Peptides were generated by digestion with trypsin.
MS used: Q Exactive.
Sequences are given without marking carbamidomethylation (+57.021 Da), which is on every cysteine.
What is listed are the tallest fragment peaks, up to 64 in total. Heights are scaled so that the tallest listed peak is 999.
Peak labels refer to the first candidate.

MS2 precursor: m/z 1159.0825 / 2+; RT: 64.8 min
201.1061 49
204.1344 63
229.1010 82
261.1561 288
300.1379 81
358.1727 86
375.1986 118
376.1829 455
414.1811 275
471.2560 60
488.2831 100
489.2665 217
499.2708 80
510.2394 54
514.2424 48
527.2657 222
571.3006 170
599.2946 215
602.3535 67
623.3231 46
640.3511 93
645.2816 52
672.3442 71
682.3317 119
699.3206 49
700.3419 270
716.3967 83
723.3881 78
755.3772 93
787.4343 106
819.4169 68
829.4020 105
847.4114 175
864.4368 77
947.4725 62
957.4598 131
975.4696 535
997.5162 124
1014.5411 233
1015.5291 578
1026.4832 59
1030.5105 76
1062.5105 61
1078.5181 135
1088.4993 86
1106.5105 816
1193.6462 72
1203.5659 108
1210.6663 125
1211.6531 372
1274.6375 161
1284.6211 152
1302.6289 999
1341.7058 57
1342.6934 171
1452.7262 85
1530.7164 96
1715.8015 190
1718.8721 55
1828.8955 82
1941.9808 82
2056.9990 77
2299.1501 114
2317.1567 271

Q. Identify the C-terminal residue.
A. That is lysine (K).

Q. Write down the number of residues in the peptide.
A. Length: 22 residues.

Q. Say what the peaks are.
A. y2 +GK (204.1344) | y3 +G (261.1561) | y4 +N[Deamidated] (376.1829) | y5 +I (489.2665) | y6 +I (602.3535) | y7 +N (716.3967) | y8 +A (787.4343) | y10 +PM (1015.5291) | y12 +PV (1211.6531) | y13 +M (1342.6934) | y16 +TFQ (1718.8721) | b6 (599.2946) | b7 +T (700.3419) | b8 +F (847.4114) | b9 +Q (975.4696) | b10 +M (1106.5105) | b11 +P (1203.5659) | b12 +V (1302.6289) | b14 +PM (1530.7164) | b16 +AN (1715.8015) | b17 +I (1828.8955) | b18 +I (1941.9808) | b19 +N[Deamidated] (2056.9990) | y4-H2O (358.1727) | b7-H2O (682.3317) | b8-H2O (829.4020) | b9-H2O (957.4598) | b10-H2O (1088.4993) | b12-H2O (1284.6211) | a6 (571.3006) | a7 (672.3442) | a8 (819.4169) | a9 (947.4725) | a10 (1078.5181) | a12 (1274.6375) | precursor (2317.1567) | int MP-CO (201.1061) | int MP (229.1010) | int PMA (300.1379) | int PMAN (414.1811) | int HTFQ (514.2424) | int PMANI (527.2657) | int PMANII (640.3511)

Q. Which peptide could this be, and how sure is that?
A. YLGGAHTFQMPVPMANIIN[Deamidated]GGK, probability 99%

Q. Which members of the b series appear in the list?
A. b6, b7, b8, b9, b10, b11, b12, b14, b16, b17, b18 and b19.

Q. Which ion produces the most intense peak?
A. At m/z 1302.6289: b12, corresponding to the first 12 residues (YLGGAHTFQMPV), charge 1+.